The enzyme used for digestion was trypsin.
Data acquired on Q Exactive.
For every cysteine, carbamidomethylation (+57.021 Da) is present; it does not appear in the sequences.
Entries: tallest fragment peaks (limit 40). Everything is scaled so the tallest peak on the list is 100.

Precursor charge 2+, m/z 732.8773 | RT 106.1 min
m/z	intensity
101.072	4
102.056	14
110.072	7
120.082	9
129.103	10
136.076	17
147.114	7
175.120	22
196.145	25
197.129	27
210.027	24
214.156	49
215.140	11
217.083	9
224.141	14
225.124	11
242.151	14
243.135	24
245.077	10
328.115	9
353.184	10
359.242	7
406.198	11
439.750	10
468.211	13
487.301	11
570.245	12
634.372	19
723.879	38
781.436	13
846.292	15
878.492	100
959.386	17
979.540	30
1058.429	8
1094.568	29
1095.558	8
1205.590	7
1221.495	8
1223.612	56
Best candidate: QIEDTPFFQAIR, high, 99%
Mods: none | Elemental formula: C67H101N17O20 | Precursor mass error: -0.6 ppm | Intensity explained: 74% | Bond coverage: 9 of 11 | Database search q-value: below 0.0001 | Measured neutral mass: 1463.740 Da | Stretches of unproven order: Q1-I2, A10-I11
Interpreted peaks: 878.49 y7, 1223.61 y10, 214.16 a2, 723.88 parent-H2O++, 979.54 y8, 1094.57 y9, 243.14 IE internal, 175.12 y1, 634.37 y5, 102.06 imm(E), 224.14 b2-H2O, 242.15 b2, 781.44 y6, 468.21 b4-H2O, 570.25 b5-NH3, 225.12 b2-NH3, 215.14 IE-CO internal, 487.30 y4, 439.75 y7++, 353.18 b3-H2O, 245.08 ED internal, 217.08 DT internal, 120.08 imm(F), 1205.59 y10-H2O, 359.24 y3, 101.07 a1